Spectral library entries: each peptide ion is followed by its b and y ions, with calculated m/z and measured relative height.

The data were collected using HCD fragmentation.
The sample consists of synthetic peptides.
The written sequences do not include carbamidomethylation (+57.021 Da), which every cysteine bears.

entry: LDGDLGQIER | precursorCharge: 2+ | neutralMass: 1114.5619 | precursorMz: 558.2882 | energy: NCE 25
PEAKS
{1002.485, 380} <y9> / {941.457, 10} <b9> / {887.458, 690} <y8> / {830.437, 90} <y7>
{812.415, 20} <b8> / {715.410, 380} <y6> / {699.331, 40} <b7> / {602.326, 1000} <y5>
{571.272, 20} <b6> / {545.304, 120} <y4> / {514.251, 120} <b5> / {501.746, 40} <y9^2>
{444.233, 50} <y8^2> / {417.246, 160} <y3> / {401.167, 360} <b4> / {358.208, 30} <y6^2>
{304.162, 130} <y2> / {286.140, 100} <b3> / {229.118, 470} <b2> / {175.119, 90} <y1>

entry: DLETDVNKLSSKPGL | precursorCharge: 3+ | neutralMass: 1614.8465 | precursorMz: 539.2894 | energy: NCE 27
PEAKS
{943.557, 20} <y9> / {829.514, 10} <y8> / {701.419, 60} <y7> / {694.375, 1000} <y13^2>
{673.304, 10} <b6> / {629.854, 520} <y12^2> / {588.335, 130} <y6> / {579.330, 120} <y11^2>
{558.283, 10} <b10^2> / {521.816, 50} <y10^2> / {501.303, 50} <y5> / {472.282, 40} <y9^2>
{415.261, 20} <y8^2> / {414.271, 10} <y4> / {358.161, 50} <b3> / {286.176, 140} <y3>
{229.118, 250} <b2> / {132.102, 20} <y1>

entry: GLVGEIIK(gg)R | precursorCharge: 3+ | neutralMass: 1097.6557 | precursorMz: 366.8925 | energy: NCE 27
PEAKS
{829.489, 790} <y6> / {772.468, 290} <y5> / {643.425, 740} <y4> / {530.341, 1000} <y3>
{464.782, 50} <y7^2> / {456.245, 10} <b5> / {417.257, 580} <y2> / {415.248, 100} <y6^2>
{386.737, 100} <y5^2> / {327.203, 10} <b4> / {322.216, 160} <y4^2> / {270.181, 40} <b3>
{265.674, 30} <y3^2> / {175.119, 180} <y1> / {171.113, 350} <b2>

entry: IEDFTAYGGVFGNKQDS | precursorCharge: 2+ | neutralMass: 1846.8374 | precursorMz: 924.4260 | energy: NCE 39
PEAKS
{1242.575, 30} <y12> / {1171.538, 40} <y11> / {1008.474, 100} <y10> / {951.453, 100} <y9>
{795.363, 190} <y7> / {648.295, 250} <y6> / {591.273, 90} <y5> / {505.229, 30} <b4>
{477.230, 470} <y4> / {358.161, 1000} <b3> / {349.135, 170} <y3> / {243.134, 660} <b2>
{106.050, 70} <y1>

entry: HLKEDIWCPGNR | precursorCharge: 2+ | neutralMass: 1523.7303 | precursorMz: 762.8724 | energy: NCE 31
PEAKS
{1387.679, 184} <y11> / {1274.595, 1000} <y10> / {1146.500, 449} <y9> / {1082.509, 82} <b8>
{1017.457, 286} <y8> / {922.478, 61} <b7> / {902.430, 286} <y7> / {789.346, 286} <y6>
{736.399, 82} <b6> / {694.343, 122} <y11^2> / {637.801, 204} <y10^2> / {623.315, 102} <b5>
{603.267, 184} <y5> / {508.288, 41} <b4> / {443.236, 286} <y4> / {379.245, 61} <b3>
{251.150, 1000} <b2> / {175.119, 61} <y1>

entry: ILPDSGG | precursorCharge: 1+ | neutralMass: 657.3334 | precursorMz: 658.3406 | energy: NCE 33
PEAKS
{545.257, 60} <y6> / {432.173, 1000} <y5> / {335.120, 90} <y4> / {227.175, 50} <b2>
{220.093, 120} <y3> / {133.061, 20} <y2>

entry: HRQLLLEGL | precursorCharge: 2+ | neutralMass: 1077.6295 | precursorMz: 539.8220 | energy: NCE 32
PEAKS
{947.542, 220} <b8> / {941.578, 70} <y8> / {890.521, 480} <b7> / {761.478, 670} <b6>
{648.394, 1000} <b5> / {535.310, 350} <b4> / {474.275, 340} <b8^2> / {445.764, 670} <b7^2>
{431.250, 40} <y4> / {422.226, 50} <b3> / {381.243, 600} <b6^2> / {324.701, 920} <b5^2>
{318.166, 60} <y3> / {294.167, 120} <b2> / {268.159, 320} <b4^2> / {189.123, 400} <y2>
{132.102, 350} <y1>

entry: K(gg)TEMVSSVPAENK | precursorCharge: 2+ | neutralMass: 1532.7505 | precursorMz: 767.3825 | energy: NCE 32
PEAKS
{1291.620, 70} <y12> / {1190.572, 180} <y11> / {1061.530, 160} <y10> / {976.477, 80} <b8>
{930.489, 190} <y9> / {877.408, 50} <b7> / {831.421, 240} <y8> / {790.376, 40} <b6>
{744.389, 40} <y7> / {703.344, 130} <b5> / {657.357, 60} <y6> / {604.276, 80} <b4>
{558.288, 1000} <y5> / {473.235, 70} <b3> / {344.193, 100} <b2> / {261.156, 200} <y2>
{147.113, 50} <y1>

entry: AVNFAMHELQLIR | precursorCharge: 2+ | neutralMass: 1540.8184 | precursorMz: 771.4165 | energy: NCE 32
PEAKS
{1371.720, 240} <y11> / {1367.714, 30} <b12> / {1257.677, 230} <y10> / {1254.630, 40} <b11>
{1141.546, 60} <b10> / {1110.609, 730} <y9> / {1039.572, 850} <y8> / {1013.487, 50} <b9>
{908.531, 1000} <y7> / {900.403, 100} <b8> / {735.898, 110} <y12^2> / {686.364, 550} <y11^2>
{642.430, 370} <y5> / {629.342, 260} <y10^2> / {555.808, 190} <y9^2> / {529.346, 160} <y4>
{520.289, 120} <y8^2> / {507.247, 10} <b9^2> / {503.261, 170} <b5> / {454.769, 290} <y7^2>
{432.224, 200} <b4> / {401.287, 130} <y3> / {288.203, 80} <y2> / {285.156, 650} <b3>
{175.119, 260} <y1> / {171.113, 260} <b2>

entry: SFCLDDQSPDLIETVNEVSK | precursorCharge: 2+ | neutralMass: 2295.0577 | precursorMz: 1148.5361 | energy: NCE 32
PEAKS
{1901.934, 40} <y17> / {1788.850, 100} <y16> / {1673.823, 80} <y15> / {1558.796, 60} <y14>
{1430.737, 460} <y13> / {1391.615, 20} <b12> / {1343.705, 1000} <y12> / {1246.652, 70} <y11>
{1131.626, 160} <y10> / {1018.542, 310} <y9> / {953.367, 90} <b8> / {905.457, 610} <y8>
{866.335, 70} <b7> / {837.415, 50} <y15^2> / {776.415, 510} <y7> / {738.276, 70} <b6>
{675.367, 290} <y6> / {623.249, 100} <b5> / {576.299, 670} <y5> / {462.256, 140} <y4>
{395.138, 770} <b3> / {333.213, 210} <y3> / {235.108, 200} <b2> / {234.145, 370} <y2>
{147.113, 70} <y1>

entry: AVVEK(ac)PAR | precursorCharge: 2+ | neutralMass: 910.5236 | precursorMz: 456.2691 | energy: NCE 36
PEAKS
{741.425, 1000} <y6> / {737.419, 60} <b7> / {642.357, 830} <y5> / {513.314, 720} <y4>
{399.224, 140} <b4> / {371.216, 10} <y6^2> / {343.209, 670} <y3> / {321.682, 30} <y5^2>
{270.181, 50} <b3> / {257.161, 50} <y4^2> / {175.119, 340} <y1> / {171.113, 460} <b2>